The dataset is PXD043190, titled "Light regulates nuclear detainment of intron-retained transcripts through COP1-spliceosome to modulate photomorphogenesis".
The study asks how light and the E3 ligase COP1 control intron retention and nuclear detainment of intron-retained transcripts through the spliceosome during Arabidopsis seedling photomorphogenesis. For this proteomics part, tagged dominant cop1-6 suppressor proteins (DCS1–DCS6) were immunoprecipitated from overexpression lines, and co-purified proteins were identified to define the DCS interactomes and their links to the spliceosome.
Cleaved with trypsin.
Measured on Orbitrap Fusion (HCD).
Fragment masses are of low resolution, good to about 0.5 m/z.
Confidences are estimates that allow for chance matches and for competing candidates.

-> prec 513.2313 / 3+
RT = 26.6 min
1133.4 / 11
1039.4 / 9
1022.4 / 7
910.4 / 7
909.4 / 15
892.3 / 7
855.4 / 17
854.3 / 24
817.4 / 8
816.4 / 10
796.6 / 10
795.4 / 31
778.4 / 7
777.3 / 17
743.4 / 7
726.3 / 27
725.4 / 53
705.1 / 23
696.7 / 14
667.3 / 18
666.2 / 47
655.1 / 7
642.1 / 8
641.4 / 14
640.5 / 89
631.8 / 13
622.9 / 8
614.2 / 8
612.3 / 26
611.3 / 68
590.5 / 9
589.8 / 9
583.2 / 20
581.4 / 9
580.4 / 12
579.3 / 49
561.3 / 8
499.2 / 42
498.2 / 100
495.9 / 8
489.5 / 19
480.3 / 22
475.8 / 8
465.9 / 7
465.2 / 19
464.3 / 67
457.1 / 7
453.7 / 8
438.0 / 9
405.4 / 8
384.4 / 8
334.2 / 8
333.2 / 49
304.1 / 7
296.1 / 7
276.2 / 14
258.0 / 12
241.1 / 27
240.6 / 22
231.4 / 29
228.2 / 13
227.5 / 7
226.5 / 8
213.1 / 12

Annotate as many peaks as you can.
  276.2 y2
  333.2 y3
  464.3 y4
  579.3 y5
  666.2 y6
  795.4 y7
  909.4 y8
  1022.4 y9
  589.8 y10++
  640.5 y11++
  705.1 y12++
  743.4 b6
  480.3 b8++
  561.3 y5-H2O
  777.3 y7-H2O
  892.3 y8-NH3
  241.1 b2-H2O
  498.2 b4-H2O
  611.3 b5-H2O
  725.4 b6-H2O
  622.9 b11-H2O++
  465.2 y4 13C
  499.2 b4-H2O 13C
  580.4 y5 13C
  667.3 y6 13C
  726.3 b6-H2O 13C
  910.4 y8 13C

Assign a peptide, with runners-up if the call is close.
EETRLNESDMGEK (secure)

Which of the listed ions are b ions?
b6 and b8.

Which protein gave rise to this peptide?
Elongation factor P (EF-P) family protein (At3g08740, A0A654F590), residues 140 to 152 (other genes whose proteins hold it: 3).